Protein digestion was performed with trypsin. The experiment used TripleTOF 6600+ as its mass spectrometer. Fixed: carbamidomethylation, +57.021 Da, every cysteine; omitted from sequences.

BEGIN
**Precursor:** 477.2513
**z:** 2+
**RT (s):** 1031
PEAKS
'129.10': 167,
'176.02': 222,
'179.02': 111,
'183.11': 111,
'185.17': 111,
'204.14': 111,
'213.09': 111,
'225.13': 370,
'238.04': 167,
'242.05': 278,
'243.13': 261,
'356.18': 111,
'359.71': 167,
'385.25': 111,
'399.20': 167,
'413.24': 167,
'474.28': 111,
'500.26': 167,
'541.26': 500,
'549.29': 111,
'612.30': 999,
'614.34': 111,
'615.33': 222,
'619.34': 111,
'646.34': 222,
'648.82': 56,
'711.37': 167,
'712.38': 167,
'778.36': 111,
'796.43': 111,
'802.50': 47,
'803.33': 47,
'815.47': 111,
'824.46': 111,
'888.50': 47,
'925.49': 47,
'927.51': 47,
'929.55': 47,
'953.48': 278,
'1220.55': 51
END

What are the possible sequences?
[Acetyl]-SLVASSYGK
Confidence in the match: secure, 99%

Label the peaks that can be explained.
mz,ion
204.14,y2
225.13,b2-H2O
243.13,b2
413.24,b4
541.26,y5
612.30,y6
711.37,y7
824.46,y8